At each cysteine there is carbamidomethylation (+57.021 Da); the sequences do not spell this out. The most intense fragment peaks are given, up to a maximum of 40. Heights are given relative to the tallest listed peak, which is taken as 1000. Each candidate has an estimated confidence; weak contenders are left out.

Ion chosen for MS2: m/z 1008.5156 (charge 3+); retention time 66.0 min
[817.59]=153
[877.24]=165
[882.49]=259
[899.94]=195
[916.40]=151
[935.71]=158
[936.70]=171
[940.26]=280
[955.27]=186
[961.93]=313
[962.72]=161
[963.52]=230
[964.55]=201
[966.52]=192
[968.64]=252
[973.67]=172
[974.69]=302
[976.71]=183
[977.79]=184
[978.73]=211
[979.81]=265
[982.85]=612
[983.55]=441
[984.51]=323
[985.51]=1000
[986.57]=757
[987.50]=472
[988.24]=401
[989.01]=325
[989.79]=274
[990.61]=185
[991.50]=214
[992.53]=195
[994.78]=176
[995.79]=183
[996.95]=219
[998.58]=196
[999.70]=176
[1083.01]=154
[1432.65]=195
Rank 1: AMSRPILYSNWLSKDYIPVDQEELR
Assignment confidence: 60%
Not ruled out: none of these (40%)
Observed mass: 3022.525 Da
Peak labels:
* 963.52 = b16^2+
* 985.51 = y8
* 986.57 = y8 13C
* 991.50 = a9
* 1432.65 = b12

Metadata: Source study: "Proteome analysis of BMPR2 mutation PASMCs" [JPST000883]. Origin (species): Mus musculus. Experimental condition: material: pulmonary artery smooth muscle cells; treatment: hypoxia. The protein sample was treated with trypsin for digestion. Instrument of acquisition: Orbitrap Fusion ETD. Low-resolution MS/MS; allow 0.5 m/z on fragment masses.